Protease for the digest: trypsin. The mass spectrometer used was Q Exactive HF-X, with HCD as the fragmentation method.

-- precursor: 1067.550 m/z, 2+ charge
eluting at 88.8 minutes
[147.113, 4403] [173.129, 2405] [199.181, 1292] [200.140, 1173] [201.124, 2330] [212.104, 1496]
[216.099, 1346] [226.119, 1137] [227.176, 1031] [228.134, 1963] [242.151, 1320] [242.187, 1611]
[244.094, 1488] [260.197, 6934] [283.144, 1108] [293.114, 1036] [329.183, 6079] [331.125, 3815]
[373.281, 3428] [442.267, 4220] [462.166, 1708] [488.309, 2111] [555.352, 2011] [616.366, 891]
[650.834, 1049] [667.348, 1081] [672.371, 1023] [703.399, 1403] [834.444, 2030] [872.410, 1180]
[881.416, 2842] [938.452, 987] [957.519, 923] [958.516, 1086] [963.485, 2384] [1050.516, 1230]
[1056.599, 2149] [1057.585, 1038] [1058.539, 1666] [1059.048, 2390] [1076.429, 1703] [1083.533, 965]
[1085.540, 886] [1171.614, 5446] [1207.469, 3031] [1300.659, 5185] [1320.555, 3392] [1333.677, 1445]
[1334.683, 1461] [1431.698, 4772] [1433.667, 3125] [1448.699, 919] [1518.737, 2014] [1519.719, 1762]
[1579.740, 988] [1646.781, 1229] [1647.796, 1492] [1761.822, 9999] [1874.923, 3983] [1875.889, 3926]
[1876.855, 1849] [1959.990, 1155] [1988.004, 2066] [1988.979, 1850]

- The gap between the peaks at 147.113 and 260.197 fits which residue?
  The observed gap, 113.084, agrees with the residue mass of leucine or isoleucine (L/I), 113.084.

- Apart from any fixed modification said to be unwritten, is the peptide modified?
  Modifications to report: none.

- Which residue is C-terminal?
  K = lysine.

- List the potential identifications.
  SLQLLMDRVDEMSQDIIK
Probability: 99%

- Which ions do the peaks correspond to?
  147.113 (y1) | 173.129 (a2) | 199.181 (LL-CO internal) | 201.124 (b2) | 216.099 (SQ internal) | 227.176 (LL internal) | 242.151 (LQ internal) | 242.187 (y2-H2O) | 244.094 (QD internal) | 260.197 (y2) | 329.183 (b3) | 331.125 (SQD internal) | 373.281 (y3) | 442.267 (b4) | 462.166 (MSQD internal) | 488.309 (y4) | 555.352 (b5) | 616.366 (y5) | 650.834 (b11++) | 667.348 (y11++) | 703.399 (y6) | 834.444 (y7) | 872.410 (b15-H2O++) | 881.416 (b15++) | 957.519 (b8) | 958.516 (b8 M+1) | 963.485 (y8) | 1056.599 (b9) | 1058.539 (p-H2O++) | 1059.048 (p-NH3++) | 1171.614 (b10) | 1300.659 (b11) | 1333.677 (y11) | 1334.683 (y11 M+1) | 1431.698 (b12) | 1448.699 (y12) | 1518.737 (b13) | 1579.740 (y13) | 1646.781 (b14) | 1647.796 (b14 M+1) | 1761.822 (b15) | 1874.923 (b16) | 1959.990 (a17) | 1988.004 (b17)

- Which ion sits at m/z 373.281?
  Ion: y3. m/z: 373.281. Corresponds to the last 3 residues (IIK), charge 1+.

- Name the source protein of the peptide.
  Eukaryotic translation initiation factor 3 subunit H (Eif3h, Q91WK2), residues 242 to 259.